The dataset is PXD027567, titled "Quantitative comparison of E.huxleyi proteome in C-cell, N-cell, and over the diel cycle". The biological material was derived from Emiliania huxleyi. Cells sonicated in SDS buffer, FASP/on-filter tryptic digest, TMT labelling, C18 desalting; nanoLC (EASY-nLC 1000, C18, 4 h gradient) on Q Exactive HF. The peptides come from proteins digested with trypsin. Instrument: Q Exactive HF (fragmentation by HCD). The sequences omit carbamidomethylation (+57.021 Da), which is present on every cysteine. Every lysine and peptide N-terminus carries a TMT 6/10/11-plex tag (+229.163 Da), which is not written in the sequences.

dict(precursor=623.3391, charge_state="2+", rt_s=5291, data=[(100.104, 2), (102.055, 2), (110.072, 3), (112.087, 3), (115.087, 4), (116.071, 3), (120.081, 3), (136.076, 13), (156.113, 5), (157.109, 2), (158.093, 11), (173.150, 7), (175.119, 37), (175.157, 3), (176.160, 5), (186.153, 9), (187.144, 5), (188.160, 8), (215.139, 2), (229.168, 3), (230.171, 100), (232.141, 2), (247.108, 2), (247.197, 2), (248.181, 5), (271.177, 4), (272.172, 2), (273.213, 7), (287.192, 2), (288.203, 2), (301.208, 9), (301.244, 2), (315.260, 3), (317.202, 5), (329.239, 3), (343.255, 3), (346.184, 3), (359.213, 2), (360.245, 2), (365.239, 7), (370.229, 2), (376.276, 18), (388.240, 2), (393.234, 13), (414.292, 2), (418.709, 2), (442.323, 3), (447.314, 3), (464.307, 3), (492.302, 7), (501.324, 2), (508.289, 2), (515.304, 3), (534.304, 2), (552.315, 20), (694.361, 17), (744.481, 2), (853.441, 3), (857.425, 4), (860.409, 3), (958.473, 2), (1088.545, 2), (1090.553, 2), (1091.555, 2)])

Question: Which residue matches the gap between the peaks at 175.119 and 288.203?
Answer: Observed difference: 113.084. Matching residue: leucine or isoleucine (L/I). Residue mass: 113.084.

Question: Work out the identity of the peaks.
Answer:
112.09	Imm-R-NH3
136.08	Imm-Y
157.11	y1-H2O
158.09	y1-NH3
175.12	y1
230.17	tag ion
271.18	y2-NH3
288.20	y2
365.24	a1
393.23	b1
418.71	y7-NH3 2+
464.31	a2
492.30	b2
534.30	y4-H2O
552.32	y4
694.36	b4
853.44	y7
857.43	b5
958.47	b6

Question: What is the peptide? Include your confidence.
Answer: YVSDYTLR - 0.99